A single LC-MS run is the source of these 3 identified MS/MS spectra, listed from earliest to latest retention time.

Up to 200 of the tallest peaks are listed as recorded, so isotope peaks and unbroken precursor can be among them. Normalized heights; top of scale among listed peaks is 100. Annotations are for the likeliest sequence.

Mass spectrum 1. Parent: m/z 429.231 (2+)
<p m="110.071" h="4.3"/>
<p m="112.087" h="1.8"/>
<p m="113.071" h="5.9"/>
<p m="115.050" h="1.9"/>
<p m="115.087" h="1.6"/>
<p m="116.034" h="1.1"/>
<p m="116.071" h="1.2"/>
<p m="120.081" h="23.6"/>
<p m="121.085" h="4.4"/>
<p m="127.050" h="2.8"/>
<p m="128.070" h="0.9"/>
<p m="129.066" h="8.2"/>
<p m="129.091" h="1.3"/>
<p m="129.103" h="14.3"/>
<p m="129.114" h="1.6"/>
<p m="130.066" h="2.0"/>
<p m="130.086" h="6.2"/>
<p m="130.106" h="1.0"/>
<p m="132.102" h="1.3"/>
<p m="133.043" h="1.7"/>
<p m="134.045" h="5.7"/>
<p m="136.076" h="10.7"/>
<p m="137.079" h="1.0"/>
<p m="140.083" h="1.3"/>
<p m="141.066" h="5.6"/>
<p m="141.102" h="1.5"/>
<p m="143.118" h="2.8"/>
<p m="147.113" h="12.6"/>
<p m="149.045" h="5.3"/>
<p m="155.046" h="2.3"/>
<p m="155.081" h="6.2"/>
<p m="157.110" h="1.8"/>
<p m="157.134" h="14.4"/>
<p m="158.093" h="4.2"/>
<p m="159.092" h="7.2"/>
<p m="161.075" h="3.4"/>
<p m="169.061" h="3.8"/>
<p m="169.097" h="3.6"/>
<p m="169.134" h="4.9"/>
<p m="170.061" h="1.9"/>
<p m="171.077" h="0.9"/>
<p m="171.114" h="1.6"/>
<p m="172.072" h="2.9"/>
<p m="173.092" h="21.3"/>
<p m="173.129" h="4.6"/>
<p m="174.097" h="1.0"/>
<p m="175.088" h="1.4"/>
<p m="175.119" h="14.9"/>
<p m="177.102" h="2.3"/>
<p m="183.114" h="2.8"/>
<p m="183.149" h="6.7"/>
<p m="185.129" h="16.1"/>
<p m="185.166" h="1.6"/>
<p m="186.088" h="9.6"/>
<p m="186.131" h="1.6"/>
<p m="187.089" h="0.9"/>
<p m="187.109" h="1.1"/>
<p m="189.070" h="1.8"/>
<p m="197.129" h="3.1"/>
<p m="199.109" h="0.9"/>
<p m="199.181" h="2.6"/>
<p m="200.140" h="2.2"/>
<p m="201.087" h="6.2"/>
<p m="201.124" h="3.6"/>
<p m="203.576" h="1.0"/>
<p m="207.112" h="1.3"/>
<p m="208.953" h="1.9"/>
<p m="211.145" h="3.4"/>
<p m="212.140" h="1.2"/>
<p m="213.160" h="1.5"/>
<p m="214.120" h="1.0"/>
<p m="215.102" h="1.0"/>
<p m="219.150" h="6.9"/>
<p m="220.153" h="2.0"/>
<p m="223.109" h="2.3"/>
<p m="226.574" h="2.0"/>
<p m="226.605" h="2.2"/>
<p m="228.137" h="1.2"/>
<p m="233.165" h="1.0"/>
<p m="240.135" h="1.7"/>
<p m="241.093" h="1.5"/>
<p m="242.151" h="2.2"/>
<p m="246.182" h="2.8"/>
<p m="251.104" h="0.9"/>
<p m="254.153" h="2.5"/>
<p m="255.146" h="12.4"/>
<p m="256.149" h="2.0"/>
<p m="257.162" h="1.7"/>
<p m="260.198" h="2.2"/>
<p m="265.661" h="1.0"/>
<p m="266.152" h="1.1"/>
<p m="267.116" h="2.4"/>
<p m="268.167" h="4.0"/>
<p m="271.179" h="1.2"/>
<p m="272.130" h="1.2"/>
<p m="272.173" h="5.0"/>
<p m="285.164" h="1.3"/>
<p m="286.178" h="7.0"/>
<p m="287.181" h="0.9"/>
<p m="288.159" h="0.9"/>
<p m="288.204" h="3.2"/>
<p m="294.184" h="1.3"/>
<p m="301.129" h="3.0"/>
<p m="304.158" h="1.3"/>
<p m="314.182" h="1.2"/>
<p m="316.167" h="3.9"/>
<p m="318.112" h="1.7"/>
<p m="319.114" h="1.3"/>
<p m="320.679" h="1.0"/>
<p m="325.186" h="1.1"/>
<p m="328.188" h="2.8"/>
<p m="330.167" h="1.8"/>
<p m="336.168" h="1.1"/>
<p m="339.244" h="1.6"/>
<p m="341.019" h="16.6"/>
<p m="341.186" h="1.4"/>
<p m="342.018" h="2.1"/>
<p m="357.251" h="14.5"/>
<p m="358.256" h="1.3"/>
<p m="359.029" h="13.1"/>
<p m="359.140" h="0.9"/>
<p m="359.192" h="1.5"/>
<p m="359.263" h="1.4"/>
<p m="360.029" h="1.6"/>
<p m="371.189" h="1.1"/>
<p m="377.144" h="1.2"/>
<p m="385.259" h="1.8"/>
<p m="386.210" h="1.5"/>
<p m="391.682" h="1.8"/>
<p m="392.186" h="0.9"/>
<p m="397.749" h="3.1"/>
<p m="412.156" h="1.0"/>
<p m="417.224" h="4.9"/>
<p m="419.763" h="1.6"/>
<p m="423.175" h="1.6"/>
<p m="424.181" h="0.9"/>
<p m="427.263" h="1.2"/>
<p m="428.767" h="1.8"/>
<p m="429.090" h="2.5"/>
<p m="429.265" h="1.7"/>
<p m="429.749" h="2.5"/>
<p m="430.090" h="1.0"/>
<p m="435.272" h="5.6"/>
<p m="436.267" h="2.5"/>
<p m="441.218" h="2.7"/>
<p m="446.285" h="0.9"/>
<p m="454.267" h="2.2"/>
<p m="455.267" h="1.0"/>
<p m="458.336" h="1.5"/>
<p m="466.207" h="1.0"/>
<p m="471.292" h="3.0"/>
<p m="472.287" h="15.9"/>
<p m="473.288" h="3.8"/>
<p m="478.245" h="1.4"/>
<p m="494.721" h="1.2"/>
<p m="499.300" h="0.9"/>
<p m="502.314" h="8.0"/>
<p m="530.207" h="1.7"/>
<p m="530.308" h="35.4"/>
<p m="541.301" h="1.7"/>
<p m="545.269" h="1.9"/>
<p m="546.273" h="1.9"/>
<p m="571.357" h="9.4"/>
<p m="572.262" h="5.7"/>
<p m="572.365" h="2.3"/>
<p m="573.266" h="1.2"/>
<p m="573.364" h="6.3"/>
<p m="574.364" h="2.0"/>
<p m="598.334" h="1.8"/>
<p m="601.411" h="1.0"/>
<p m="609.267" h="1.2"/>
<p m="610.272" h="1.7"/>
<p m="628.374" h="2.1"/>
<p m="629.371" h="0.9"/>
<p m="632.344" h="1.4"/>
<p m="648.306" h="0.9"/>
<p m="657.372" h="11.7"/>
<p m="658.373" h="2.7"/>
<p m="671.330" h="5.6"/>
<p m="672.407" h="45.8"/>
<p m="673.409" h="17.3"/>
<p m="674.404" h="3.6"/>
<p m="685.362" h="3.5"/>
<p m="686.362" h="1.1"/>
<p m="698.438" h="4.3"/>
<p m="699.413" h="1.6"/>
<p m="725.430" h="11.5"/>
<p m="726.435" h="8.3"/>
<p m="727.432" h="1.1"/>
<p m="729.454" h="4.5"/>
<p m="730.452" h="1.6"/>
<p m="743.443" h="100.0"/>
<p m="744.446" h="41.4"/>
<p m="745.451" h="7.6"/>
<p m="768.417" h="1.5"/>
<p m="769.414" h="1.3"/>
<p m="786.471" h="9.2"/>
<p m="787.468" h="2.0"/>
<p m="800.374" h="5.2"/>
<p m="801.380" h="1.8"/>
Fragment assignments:
129.10: y(1)-H2O
130.09: y(1)-NH3
147.11: y(1)
159.09: Imm-W
173.09: a(2)
174.10: a(2) 13C
201.09: b(2)
260.20: y(2)
320.68: y(5)-NH3 2+
357.25: y(3)
358.26: y(3) 13C
454.27: y(4)-NH3
455.27: y(4)-NH3 13C
471.29: y(4)
657.37: y(5)
658.37: y(5) 13C
Interpretation: AEWNPIK (prob. 0.90)
Mods: none
Elemental formula: C40H60N10O11
Cleavages seen: 5 of 6
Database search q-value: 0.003

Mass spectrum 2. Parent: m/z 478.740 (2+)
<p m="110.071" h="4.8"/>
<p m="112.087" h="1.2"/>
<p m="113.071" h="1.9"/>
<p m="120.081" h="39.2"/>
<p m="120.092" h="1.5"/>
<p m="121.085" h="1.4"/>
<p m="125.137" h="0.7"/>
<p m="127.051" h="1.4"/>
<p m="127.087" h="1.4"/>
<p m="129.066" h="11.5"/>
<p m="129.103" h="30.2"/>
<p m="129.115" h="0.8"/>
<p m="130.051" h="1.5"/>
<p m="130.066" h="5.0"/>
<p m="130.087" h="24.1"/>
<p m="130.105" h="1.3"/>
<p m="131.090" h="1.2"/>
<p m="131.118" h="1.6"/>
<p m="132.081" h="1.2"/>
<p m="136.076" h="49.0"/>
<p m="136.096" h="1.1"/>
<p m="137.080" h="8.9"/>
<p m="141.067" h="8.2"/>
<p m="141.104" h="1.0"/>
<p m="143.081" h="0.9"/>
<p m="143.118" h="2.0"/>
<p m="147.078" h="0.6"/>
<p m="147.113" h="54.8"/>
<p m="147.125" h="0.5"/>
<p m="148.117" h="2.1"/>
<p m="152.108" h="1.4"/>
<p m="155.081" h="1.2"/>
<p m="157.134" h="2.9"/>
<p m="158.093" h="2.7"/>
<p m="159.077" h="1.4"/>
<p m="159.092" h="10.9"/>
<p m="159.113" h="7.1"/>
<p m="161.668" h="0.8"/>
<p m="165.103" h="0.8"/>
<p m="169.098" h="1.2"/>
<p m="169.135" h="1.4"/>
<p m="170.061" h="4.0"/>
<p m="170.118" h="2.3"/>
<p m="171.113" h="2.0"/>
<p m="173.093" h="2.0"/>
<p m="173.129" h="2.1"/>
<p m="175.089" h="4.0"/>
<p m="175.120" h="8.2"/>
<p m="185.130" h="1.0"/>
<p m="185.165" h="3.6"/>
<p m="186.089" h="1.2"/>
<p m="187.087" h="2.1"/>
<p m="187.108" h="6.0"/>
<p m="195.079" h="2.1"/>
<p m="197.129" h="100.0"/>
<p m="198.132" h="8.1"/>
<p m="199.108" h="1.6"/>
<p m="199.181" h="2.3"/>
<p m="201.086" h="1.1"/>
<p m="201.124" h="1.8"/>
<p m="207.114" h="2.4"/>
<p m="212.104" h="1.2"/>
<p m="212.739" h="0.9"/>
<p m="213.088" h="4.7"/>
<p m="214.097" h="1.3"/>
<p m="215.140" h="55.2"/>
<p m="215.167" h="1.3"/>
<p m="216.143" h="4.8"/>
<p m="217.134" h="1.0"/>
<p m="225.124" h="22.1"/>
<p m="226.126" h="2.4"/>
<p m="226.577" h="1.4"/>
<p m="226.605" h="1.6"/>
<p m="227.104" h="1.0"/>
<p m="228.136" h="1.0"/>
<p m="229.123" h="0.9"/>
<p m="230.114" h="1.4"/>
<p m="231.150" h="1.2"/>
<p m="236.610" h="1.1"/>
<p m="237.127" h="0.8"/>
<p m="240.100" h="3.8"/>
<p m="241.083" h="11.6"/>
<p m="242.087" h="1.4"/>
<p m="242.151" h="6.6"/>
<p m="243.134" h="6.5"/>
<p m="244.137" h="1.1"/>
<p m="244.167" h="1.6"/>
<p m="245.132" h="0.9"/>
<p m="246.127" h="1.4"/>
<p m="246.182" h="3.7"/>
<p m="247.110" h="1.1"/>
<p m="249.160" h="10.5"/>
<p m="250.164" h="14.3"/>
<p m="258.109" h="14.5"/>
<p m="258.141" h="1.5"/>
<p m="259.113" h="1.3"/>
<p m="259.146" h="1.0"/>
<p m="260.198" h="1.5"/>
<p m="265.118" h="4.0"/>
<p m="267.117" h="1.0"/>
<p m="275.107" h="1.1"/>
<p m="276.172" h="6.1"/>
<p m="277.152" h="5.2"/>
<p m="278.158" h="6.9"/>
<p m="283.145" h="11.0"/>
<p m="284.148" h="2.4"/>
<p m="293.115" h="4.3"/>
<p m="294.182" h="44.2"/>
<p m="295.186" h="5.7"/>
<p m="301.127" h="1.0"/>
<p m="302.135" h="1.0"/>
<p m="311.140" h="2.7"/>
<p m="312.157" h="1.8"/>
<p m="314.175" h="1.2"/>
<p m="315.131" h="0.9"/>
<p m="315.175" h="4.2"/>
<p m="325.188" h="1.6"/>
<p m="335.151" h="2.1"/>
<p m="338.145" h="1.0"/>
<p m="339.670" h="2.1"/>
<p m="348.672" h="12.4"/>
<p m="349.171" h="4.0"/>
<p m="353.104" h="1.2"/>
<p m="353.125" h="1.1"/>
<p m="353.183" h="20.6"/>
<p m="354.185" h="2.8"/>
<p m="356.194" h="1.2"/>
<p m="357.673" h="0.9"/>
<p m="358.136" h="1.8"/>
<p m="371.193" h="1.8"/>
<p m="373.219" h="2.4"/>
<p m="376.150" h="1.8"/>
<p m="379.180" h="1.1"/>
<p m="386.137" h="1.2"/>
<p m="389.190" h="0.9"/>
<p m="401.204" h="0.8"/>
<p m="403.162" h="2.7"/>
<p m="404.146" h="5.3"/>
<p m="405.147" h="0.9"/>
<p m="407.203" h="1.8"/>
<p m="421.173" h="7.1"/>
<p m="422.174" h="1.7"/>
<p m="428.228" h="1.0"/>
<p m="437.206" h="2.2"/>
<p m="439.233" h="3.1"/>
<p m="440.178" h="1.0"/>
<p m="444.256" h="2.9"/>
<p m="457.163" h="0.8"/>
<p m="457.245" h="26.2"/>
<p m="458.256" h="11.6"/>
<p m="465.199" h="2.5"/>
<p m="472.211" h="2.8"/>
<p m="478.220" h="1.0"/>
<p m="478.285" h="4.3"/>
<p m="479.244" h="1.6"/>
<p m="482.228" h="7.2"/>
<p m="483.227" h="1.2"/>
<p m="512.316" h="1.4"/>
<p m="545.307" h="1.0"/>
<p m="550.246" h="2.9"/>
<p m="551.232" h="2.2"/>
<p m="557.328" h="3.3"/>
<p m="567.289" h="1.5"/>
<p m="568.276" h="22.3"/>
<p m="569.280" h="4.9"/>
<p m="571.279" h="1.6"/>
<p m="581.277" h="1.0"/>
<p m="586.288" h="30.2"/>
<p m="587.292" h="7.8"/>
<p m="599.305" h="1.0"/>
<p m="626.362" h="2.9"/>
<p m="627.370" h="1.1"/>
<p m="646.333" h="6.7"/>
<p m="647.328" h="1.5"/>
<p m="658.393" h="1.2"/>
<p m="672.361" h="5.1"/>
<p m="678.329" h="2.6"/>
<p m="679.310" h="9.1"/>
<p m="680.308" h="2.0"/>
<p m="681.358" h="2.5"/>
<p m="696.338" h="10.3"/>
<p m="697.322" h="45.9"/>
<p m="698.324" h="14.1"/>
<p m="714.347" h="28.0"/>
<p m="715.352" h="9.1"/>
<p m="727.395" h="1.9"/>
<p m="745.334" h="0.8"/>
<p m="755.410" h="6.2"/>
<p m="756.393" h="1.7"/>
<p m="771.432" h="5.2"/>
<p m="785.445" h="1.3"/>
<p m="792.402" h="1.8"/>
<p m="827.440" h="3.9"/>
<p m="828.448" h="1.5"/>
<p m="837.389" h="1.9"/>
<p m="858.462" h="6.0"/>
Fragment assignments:
120.08: Imm-F
121.09: Imm-F 13C
129.10: y(1)-H2O
130.09: y(1)-NH3
131.09: y(1)-NH3 13C
136.08: Imm-Y
137.08: Imm-Y 13C
147.11: y(1)
148.12: y(1) 13C
215.14: a(2)
216.14: a(2) 13C
225.12: b(2)-H2O
226.13: b(2)-H2O 13C
230.11: int QE-CO
240.10: int QE-H2O
242.15: int LQ
243.13: b(2)
244.14: b(2) 13C
258.11: int QE
259.11: int QE 13C
265.12: int EY-CO
276.17: y(2)-H2O
277.15: y(2)-NH3
283.15: int YF-CO
284.15: int YF-CO 13C
293.12: int EY
294.18: y(2)
295.19: y(2) 13C
311.14: int YF
348.67: y(5)-H2O 2+
349.17: y(5)-H2O 2+ 13C
353.18: b(3)-H2O
354.19: b(3)-H2O 13C
357.67: y(5) 2+
371.19: b(3)
403.16: int QEY-H2O
421.17: int QEY
422.17: int QEY 13C
439.23: y(3)-H2O
457.25: y(3)
482.23: b(4)-H2O
483.23: b(4)-H2O 13C
568.28: y(4)-H2O
569.28: y(4)-H2O 13C
586.29: y(4)
587.29: y(4) 13C
696.34: y(5)-H2O
697.32: y(5)-NH3
698.32: y(5)-NH3 13C
714.35: y(5)
715.35: y(5) 13C
827.44: y(6)
828.45: y(6) 13C
Interpretation: ELQEYFK (prob. 0.99)
Mods: none
Elemental formula: C45H65N9O14
Cleavages seen: 6 of 6
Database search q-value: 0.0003
Organism: Arabidopsis thaliana

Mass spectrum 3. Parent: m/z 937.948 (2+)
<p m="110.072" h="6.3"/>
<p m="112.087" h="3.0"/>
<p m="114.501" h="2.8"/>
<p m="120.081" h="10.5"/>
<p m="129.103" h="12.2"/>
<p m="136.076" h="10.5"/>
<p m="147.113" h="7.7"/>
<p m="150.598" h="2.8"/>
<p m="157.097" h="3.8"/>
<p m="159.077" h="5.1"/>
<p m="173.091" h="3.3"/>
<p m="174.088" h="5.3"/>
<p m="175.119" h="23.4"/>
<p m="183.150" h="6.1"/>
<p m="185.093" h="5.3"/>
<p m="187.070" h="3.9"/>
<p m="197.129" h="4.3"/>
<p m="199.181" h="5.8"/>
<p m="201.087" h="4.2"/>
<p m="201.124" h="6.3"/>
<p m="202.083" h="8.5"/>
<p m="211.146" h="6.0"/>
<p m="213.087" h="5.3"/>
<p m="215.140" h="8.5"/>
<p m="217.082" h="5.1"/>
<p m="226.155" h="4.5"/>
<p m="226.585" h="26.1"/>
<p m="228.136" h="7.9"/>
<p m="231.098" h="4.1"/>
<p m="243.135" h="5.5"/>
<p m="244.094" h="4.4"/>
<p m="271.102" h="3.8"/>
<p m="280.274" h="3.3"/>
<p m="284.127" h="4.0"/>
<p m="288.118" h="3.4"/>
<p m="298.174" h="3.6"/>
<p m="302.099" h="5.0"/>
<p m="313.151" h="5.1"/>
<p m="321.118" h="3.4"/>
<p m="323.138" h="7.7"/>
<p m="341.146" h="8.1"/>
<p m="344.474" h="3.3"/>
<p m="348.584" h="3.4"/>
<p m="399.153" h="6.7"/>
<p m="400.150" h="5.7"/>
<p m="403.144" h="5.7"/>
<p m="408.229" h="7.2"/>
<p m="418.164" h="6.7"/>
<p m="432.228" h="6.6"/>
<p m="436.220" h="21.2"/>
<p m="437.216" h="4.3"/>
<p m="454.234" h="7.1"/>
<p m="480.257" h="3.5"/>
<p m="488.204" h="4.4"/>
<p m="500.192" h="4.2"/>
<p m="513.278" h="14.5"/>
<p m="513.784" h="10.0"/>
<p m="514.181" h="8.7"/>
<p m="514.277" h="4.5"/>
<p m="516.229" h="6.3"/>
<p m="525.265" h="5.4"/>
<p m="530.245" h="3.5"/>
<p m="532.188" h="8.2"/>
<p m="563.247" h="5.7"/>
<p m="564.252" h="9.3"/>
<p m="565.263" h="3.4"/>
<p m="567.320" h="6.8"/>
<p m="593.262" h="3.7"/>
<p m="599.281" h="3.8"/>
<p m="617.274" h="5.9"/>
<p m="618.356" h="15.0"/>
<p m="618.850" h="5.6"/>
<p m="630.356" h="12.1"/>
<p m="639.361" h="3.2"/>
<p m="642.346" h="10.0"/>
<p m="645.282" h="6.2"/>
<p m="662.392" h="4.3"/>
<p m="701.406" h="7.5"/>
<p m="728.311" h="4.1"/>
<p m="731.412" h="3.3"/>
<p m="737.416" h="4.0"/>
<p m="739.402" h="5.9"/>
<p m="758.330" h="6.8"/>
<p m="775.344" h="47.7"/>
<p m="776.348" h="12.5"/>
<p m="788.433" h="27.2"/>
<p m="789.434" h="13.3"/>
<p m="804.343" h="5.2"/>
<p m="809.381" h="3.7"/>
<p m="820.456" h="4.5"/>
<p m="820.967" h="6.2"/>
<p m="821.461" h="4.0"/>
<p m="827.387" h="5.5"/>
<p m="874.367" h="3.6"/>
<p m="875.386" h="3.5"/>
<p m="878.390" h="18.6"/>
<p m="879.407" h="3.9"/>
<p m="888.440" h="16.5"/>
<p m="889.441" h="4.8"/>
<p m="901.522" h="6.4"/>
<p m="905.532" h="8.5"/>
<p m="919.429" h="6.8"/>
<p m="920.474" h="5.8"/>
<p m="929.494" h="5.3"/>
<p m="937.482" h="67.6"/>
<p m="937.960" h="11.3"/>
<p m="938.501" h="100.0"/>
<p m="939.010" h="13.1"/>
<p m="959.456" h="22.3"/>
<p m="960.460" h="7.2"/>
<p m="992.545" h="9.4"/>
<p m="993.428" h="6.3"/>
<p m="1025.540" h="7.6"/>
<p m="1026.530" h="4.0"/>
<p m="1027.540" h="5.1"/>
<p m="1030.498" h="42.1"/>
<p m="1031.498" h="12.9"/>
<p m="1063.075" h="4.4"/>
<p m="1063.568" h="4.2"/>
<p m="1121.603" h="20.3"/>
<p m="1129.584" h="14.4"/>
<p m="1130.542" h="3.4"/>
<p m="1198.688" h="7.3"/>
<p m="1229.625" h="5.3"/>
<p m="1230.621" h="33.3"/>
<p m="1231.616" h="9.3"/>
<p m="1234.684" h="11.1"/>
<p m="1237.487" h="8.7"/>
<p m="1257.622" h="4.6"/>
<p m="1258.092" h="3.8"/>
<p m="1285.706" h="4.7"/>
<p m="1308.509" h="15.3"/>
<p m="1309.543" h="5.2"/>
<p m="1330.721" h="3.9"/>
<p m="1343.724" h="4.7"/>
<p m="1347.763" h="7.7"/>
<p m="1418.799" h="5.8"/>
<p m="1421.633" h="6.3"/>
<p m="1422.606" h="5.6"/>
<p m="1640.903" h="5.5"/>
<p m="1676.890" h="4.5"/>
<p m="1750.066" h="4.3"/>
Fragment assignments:
112.09: Imm-R-NH3
175.12: y(1)
213.09: b(2)-H2O
231.10: b(2)
288.12: int TDA
302.10: int DAD
399.15: b(4)-H2O
432.23: y(3)
514.18: b(5)-H2O
532.19: b(5)
645.28: b(6)
728.31: b(7)-H2O
758.33: y(6)-NH3
775.34: y(6)
776.35: y(6) 13C
827.39: b(8)-H2O
888.44: y(7)
889.44: y(7) 13C
959.46: y(8)
960.46: y(8) 13C
1030.50: y(9)
1031.50: y(9) 13C
1129.58: y(10)
1230.62: y(11)
1231.62: y(11) 13C
1343.72: y(12)
Interpretation: ETDADITVAALPMDEQR (prob. 0.98)
Mods: none
Elemental formula: C77H127N21O31S
Cleavages seen: 10 of 16
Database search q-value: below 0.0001

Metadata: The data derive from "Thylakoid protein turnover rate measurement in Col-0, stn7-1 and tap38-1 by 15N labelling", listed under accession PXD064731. The sample analysed here came from Arabidopsis thaliana. Sample details: strain: Col-0; genotype: wild type; treatment: 15N metabolic labelling. The sample was digested using trypsin. The measurements used Orbitrap Exploris 240 as the mass spectrometer and HCD for fragmentation.